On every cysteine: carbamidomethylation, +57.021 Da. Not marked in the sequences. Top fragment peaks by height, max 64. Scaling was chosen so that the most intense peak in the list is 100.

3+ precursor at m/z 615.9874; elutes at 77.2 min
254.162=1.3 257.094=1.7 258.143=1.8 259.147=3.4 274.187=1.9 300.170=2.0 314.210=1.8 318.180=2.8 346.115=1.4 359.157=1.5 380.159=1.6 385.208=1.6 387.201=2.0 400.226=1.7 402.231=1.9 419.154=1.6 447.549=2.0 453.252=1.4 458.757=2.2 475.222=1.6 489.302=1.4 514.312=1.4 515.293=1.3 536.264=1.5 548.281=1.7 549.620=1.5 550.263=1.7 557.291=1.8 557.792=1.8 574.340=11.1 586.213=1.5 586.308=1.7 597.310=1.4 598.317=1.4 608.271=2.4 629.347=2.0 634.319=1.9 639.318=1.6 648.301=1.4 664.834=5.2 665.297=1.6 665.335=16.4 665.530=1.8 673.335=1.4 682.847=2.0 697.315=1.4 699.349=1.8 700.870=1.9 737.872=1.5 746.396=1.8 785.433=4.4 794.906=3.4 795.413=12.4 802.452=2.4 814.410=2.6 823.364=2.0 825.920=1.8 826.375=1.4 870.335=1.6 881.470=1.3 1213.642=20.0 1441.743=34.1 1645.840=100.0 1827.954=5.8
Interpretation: SLGFLDTYFIDATARR
Estimated confidence: 90%
Molecular formula: C84H128N22O25 | Theoretical neutral mass: 1844.9421 Da | Explained intensity: 63% | Cleavages seen: 7 of 15 | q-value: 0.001 | Protein match: SusC-like TonB-dependent receptor (Fjoh_0403, A5FMY7) | Location: 641-656 | Organism: Flavobacterium johnsoniae | Peptide ends: one end was not made by the enzyme | Order taken from the database: S1-L2, T7-F9, I10-D11, A12-R16
Assignments: y5 574.34, y7 +ID 802.45, y10 +TYF 1213.64, y11^2+ +D 664.83, y12 +L 1441.74, y13^2+ +F 794.91, y14 +G 1645.84, b3 +SLG 258.14, y7-NH3 785.43, y9-NH3^2+ 548.28, y10-H2O^2+ 598.32, y14-H2O^2+ 814.41, b4-H2O 387.20, int(LGF) 318.18, int(DATA) 359.16

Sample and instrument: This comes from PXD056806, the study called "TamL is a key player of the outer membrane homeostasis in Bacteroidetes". The analysed material came from Flavobacterium johnsoniae. Sample details: medium: CYE medium. Proteins were proteolysed with trypsin. Data acquired on timsTOF Pro.